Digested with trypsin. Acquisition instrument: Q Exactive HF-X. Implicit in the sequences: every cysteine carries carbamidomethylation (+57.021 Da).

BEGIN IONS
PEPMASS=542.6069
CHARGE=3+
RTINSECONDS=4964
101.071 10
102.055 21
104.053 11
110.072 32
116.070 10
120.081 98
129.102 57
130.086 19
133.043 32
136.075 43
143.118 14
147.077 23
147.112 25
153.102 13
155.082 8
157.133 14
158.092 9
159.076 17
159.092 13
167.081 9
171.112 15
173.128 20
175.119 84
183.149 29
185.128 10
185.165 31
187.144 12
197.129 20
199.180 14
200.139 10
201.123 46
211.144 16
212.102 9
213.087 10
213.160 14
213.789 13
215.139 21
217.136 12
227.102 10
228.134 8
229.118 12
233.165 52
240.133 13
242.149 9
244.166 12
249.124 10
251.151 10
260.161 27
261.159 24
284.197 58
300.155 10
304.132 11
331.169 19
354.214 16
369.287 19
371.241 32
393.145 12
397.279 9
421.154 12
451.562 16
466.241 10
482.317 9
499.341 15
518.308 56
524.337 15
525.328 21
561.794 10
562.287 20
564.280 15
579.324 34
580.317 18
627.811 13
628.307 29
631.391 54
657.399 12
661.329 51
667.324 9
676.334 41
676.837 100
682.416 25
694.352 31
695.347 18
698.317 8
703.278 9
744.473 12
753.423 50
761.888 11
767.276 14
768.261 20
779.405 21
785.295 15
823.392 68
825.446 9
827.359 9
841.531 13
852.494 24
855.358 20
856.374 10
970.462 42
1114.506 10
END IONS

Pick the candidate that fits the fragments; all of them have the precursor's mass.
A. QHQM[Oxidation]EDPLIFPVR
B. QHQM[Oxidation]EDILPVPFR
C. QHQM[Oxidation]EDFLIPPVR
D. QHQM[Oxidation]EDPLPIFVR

Option: A; peptide: QHQM[Oxidation]EDPLIFPVR. Count the b and y ions that match: 8 for A, 5 for B, 5 for C and 6 for D.

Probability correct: 99%
Fragment annotation:
ion	m/z
a1	101.071
imm(E)	102.055
imm(M)	104.053
imm(H)	110.072
imm(F)	120.081
y1-NH3	158.092
y1	175.119
y3-NH3	354.214
y3	371.241
b6++	393.145
y4	518.308
y5	631.391
y6	744.473
b6-H2O	767.276
b6-NH3	768.261
b6	785.295
y7	841.531